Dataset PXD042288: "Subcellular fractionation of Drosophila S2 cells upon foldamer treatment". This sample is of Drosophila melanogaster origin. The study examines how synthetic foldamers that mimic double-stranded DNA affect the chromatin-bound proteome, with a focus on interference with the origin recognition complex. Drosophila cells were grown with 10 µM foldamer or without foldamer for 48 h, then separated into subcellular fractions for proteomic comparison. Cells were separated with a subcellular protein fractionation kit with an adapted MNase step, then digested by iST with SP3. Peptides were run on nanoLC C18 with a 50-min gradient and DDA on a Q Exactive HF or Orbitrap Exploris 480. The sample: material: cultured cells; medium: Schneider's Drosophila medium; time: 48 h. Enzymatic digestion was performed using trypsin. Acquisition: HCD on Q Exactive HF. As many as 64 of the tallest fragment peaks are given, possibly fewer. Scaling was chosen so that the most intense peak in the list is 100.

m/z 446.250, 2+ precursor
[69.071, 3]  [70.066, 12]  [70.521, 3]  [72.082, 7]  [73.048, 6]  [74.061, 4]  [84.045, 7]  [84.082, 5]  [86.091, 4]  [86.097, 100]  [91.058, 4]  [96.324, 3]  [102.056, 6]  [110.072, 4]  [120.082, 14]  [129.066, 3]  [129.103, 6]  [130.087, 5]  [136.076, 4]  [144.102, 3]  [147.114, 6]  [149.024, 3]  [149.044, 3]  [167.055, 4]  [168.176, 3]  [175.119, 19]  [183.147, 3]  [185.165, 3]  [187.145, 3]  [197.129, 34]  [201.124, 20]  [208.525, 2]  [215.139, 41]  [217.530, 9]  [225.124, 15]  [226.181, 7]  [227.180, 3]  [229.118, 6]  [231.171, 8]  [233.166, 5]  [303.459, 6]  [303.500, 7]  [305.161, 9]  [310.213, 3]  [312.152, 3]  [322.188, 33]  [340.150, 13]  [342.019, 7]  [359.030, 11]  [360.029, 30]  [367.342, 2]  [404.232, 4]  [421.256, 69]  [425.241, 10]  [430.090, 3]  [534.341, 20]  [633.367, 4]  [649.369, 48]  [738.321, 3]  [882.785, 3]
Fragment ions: 175.119 [y1], 322.188 [y2], 421.256 [y3], 534.341 [y4], 649.369 [y5], 305.161 [y2-NH3], 404.232 [y3-NH3], 225.124 [b2-H2O], 340.150 [b3-H2O], 102.056 [a1], 215.139 [a2], 201.124 [internal LD-CO], 229.118 [internal LD], 72.082 [imm. V], 84.045 [imm. E-H2O], 86.097 [imm. L/I], 120.082 [imm. F]
Possible peptides: {"ELDIVFR": "99%"}
Molecular formula: C41H66N10O12
Explained intensity: 63%
Bonds covered: 5 of 6
Order not fixed by the main ion series: E1-L2